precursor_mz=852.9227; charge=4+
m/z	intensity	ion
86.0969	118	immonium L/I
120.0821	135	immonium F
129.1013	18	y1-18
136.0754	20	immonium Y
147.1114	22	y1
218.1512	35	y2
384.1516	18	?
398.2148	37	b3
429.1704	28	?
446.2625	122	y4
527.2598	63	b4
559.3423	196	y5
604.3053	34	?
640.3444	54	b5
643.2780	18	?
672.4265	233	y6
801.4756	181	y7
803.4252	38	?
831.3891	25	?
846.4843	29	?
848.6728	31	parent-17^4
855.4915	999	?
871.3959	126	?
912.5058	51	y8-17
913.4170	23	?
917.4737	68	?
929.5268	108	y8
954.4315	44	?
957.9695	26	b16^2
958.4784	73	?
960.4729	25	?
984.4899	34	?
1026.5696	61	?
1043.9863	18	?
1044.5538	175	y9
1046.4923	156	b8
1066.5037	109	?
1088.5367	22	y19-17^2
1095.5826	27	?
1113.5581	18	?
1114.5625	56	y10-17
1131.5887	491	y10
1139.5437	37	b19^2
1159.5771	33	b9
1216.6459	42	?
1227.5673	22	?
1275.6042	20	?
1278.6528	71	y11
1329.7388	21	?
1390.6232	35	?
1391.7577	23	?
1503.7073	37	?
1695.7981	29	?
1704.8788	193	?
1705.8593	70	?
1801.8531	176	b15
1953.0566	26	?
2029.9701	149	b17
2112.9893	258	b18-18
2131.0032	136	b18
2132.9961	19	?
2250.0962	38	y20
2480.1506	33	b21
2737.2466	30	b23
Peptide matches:
1) FLHEIYNEIGGRNEELDTFSDQEILDLAK: very high
Mods: none
Elemental formula: C151H230N38O52
Precursor mass error: +2.8 ppm
Protein match: DNA-directed RNA polymerase subunit beta (rpoB, A0A5E6MVZ6)
Position in protein: 1161-1189
Taxon: Pseudomonas fluorescens
Observed mass: 3407.662 Da
Residues the ladder does not order: F1-H3, Y6-E8, G10-E15, D26-L27

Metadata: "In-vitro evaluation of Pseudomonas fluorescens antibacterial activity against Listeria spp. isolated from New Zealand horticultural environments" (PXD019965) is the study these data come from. Biological source: Pseudomonas fluorescens. Experimental condition: material: cells; medium: BHI broth; time: 24 h growth; extract: whole-cell lysate, tryptic digest. The enzyme used for digestion was trypsin. Acquisition instrument: TripleTOF 6600.